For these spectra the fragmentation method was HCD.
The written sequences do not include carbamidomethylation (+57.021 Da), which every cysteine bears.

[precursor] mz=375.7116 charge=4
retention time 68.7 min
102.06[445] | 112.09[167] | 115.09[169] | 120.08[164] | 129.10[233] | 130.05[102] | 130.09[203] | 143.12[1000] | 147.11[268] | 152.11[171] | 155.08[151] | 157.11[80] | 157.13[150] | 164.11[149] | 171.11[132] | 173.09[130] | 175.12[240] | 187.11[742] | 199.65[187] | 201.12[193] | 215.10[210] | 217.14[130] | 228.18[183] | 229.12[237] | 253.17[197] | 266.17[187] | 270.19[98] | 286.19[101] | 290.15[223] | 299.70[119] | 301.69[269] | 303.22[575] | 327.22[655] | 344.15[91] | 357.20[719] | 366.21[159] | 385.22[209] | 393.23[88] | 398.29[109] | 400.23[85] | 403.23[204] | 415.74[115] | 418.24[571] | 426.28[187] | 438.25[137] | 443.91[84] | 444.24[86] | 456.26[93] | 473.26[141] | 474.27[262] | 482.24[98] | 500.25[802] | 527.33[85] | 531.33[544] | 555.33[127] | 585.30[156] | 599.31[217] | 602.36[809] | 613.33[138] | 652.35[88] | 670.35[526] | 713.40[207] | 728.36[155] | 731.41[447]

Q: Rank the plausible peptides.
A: GLRVEDVEALDRK 99%

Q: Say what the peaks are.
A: 102.06 imm(E), 112.09 imm(R-NH3), 129.10 y1-H2O, 130.09 y1-NH3, 143.12 a2, 147.11 y1, 152.11 y2(2+), 164.11 b3(2+), 171.11 b2, 187.11 int DV-CO, 201.12 int VE-CO, 215.10 int DV, 229.12 int VE, 266.17 y4(2+), 270.19 int LR, 286.19 y2-NH3, 301.69 y5(2+), 303.22 y2, 327.22 b3, 344.15 int VED, 357.20 y6-H2O(2+), 366.21 y6(2+), 385.22 int RVE, 398.29 a4, 400.23 y3-H2O, 415.74 y7(2+), 418.24 y3, 426.28 b4, 443.91 y11(3+), 444.24 y11(3+) 13C, 456.26 int ALDR, 473.26 y8(2+), 500.25 int RVED, 527.33 a5, 531.33 y4, 555.33 b5, 599.31 b11(2+), 602.36 y5, 652.35 b6-H2O, 670.35 b6, 713.40 y6-H2O, 731.41 y6

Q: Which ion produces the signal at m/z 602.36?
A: The ion y5 gives the peak at m/z 602.36; it corresponds to the last 5 residues (ALDRK), charge 1+.